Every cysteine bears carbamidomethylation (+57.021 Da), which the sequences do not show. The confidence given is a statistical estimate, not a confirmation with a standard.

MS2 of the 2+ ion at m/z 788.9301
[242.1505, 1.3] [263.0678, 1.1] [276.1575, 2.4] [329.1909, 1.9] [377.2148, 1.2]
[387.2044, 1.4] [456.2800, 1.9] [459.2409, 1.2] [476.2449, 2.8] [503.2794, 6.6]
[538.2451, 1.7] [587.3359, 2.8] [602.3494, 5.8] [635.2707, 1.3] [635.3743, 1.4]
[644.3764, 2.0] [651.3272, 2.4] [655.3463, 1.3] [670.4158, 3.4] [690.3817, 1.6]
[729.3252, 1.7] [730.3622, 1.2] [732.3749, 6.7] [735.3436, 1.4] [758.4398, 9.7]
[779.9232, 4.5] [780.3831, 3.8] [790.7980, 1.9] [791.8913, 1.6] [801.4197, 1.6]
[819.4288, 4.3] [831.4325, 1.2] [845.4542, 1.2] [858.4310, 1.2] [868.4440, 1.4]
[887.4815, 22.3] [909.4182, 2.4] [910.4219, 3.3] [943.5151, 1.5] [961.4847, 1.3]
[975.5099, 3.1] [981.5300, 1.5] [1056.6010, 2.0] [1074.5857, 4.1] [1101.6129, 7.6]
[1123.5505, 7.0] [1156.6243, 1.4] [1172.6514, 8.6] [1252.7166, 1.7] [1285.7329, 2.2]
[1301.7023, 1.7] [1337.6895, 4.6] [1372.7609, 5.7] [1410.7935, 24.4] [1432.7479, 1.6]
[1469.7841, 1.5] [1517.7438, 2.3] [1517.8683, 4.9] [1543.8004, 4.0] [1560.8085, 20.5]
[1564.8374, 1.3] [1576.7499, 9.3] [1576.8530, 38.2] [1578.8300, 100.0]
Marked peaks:
y2	276.1575
y5	503.2794
y6	602.3494
y8	758.4398
y9	887.4815
y10	1101.6129
y11	1172.6514
y12	1285.7329
y13	1372.7609
b5	476.2449
b6	690.3817
b7	819.4288
b9	975.5099
b10	1074.5857
b13	1301.7023
b4-H2O	387.2044
b7-H2O	801.4197
b8-H2O	858.4310
parent-H2O(2+)	779.9232
parent	1576.8530
Suggested sequence: GFSIAK[hydroxyisobutyryl]EGVVGAVEK
P(correct): 0.90
PTMs: hydroxyisobutyrylation on K6; Elemental formula: C71H117N17O23; Mass error: -3.3 ppm; Share of listed intensity explained: 36%; Backbone bonds with an ion: 9 of 14; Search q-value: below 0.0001; Protein match: Gamma-synuclein (Sncg, Q9Z0F7); Neutral mass: 1575.846 Da; Order not shown by the fragments: G1-F2, G8-V9, G11-V13, E14-K15

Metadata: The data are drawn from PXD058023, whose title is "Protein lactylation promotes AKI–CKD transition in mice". In terms of species, the sample is from Mus musculus. Protein cleavage by trypsin. Measurements were performed with timsTOF Pro as the instrument. Fragment m/z values are singly charged equivalents where a charge could be assigned, and as recorded otherwise.